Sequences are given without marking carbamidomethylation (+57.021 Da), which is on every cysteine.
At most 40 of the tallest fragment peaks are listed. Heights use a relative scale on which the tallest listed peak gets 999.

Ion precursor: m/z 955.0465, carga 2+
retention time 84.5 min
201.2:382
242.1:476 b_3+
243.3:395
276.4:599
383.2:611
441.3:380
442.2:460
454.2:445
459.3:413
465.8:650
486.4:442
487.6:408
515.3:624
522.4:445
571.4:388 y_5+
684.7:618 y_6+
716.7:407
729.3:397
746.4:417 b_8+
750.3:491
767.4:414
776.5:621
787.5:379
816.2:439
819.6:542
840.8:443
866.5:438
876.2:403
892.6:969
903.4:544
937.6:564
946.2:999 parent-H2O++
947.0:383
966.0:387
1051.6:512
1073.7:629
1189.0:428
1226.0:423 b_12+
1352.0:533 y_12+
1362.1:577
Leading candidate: ALGSQTTSTQHILLGIIR, probability 90%
Chemical formula: C83H145N25O26 | Explained intensity: 19% | Bonds covered: 5 of 17 | From protein: ATP-dependent Clp protease, ATP-binding subunit ClpC (DR_1117, Q9RVB2) | Location: 97-114 | Species: Deinococcus radiodurans | Neutral mass: 1908.078 Da

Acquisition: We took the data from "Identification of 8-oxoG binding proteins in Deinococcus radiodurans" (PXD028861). The sample under study is from Deinococcus radiodurans R1 = ATCC 13939 = DSM 20539. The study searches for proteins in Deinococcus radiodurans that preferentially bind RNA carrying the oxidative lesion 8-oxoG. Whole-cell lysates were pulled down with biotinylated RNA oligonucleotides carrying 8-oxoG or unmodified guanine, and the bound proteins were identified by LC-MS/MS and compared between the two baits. Lysates were pulled down with biotinylated 8-oxoG or unmodified 24-mer RNA on streptavidin beads and eluted with high salt. The eluate was run briefly into SDS-PAGE and digested with trypsin in-gel. LC-MS/MS on Orbitrap, with Sequest HT spectral counting. Experimental condition: strain: R1 (ATCC 13939); material: whole-cell lysate; genotype: wild type; treatment: 8-oxoG-modified RNA bait; medium: TGY; time: harvested at OD600 0.8; extract: RNA affinity pull-down eluate. The digesting enzyme was trypsin. The fragments were produced by HCD. MS2 resolution: low (0.5 m/z tolerance).